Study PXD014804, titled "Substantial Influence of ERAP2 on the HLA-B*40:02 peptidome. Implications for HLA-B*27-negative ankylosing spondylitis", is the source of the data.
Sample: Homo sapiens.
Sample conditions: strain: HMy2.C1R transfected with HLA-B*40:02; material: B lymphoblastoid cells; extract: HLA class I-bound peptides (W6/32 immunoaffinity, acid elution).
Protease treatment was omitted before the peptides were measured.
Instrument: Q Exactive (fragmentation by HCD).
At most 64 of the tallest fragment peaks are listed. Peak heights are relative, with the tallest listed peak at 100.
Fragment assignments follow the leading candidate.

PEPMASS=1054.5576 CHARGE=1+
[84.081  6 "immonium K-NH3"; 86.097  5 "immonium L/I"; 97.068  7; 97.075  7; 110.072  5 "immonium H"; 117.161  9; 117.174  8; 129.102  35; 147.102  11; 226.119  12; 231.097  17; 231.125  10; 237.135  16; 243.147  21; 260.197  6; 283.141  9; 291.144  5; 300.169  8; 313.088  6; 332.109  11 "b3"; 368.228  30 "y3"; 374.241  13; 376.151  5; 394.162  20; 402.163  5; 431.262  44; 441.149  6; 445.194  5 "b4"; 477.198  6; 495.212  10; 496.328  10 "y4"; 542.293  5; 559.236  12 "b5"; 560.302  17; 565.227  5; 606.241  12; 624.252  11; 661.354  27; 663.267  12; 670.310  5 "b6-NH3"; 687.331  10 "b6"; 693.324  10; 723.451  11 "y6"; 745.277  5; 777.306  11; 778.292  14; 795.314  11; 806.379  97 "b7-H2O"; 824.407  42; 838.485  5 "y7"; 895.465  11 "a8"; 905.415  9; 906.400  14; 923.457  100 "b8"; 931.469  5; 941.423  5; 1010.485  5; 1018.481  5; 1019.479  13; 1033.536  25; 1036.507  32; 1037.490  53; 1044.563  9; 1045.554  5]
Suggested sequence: SEDLNKHVL
ID confidence: 99%
PTMs: none
Molecular formula: C45H75N13O16
Theoretical neutral mass: 1053.5455 Da
Error: +4.6 ppm
Explained intensity: 33%
Bonds covered: 6 of 8
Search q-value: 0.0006
Protein's organism: Homo sapiens
Residues the ladder does not order: S1-E2, H7-V8
Probably co-isolated: TEYTEGNKL (1+, m/z 1054.51): 231.097 is b2, 260.197 is y2, 374.241 is y3, 394.162 is b3, 431.262 is y4, 495.212 is b4, 560.302 is y5, 624.252 is b5, 661.354 is y6, 795.314 is b7